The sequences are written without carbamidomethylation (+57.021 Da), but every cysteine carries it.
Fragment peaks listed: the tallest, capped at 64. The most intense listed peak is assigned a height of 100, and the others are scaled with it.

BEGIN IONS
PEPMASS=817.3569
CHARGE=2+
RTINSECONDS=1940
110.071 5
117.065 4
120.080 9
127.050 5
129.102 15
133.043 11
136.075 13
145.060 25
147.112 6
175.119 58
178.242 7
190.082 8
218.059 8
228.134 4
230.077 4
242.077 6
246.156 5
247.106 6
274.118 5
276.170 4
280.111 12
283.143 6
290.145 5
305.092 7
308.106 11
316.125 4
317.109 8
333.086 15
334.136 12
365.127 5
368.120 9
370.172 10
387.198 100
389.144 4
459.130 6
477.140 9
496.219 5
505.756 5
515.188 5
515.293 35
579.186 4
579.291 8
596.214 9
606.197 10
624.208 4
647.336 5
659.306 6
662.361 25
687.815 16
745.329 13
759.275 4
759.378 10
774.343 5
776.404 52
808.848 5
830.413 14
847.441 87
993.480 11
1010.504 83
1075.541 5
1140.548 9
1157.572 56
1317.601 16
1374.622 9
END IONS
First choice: SGN[+0.9840]GCFYANFKPDR
Match confidence: 99%
PTMs: deamidation on N3
Formula: C71H100N20O23S
Matched intensity: 86%
Bonds covered: 12 of 13
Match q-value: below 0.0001
Neutral mass: 1632.699 Da
Peak assignments: 175.119 is y1+, 290.145 is y2+, 387.198 is y3+, 515.293 is y4+, 662.361 is y5+, 776.404 is y6+, 847.441 is y7+, 1010.504 is y8+, 505.756 is y8++, 1157.572 is y9+, 579.291 is y9++, 1317.601 is y10+, 659.306 is y10++, 1374.622 is y11+, 687.815 is y11++, 745.329 is y12++, 145.060 is b2+, 317.109 is b4+, 477.140 is b5+, 624.208 is b6+, 370.172 is y3-NH3+, 759.378 is y6-NH3+, 830.413 is y7-NH3+, 993.480 is y8-NH3+, 1140.548 is y9-NH3+, 127.050 is b2-H2O+, 242.077 is b3-H2O+, 459.130 is b5-H2O+, 606.197 is b6-H2O+, 117.065 is a2+, 596.214 is a6+, 808.848 is parent-NH3++, 218.059 is int(GC), 230.077 is int(GN[+0.9840]G), 276.170 is int(FK), 280.111 is int(CF-CO), 308.106 is int(CF), 333.086 is int(N[+0.9840]GC), 365.127 is int(GCF), 496.219 is int(FYAN), 120.080 is immonium F, 133.043 is immonium C(cam), 136.075 is immonium Y

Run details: The analysed material came from Prevotella intermedia ATCC 25611 = DSM 20706. The study characterises C-terminal glycosylation and signal cleavage of type IX secretion system cargo proteins in Prevotella intermedia, which carry short or long C-terminal signal domains. Membrane and outer membrane vesicle fractions were partially deglycosylated, separated by SDS-PAGE into gel segments and analysed by LC-MS/MS; culture fluid proteins below 10 kDa were analysed to locate cleavage sites. Enzyme: trypsin. These spectra were measured on Orbitrap Fusion Lumos.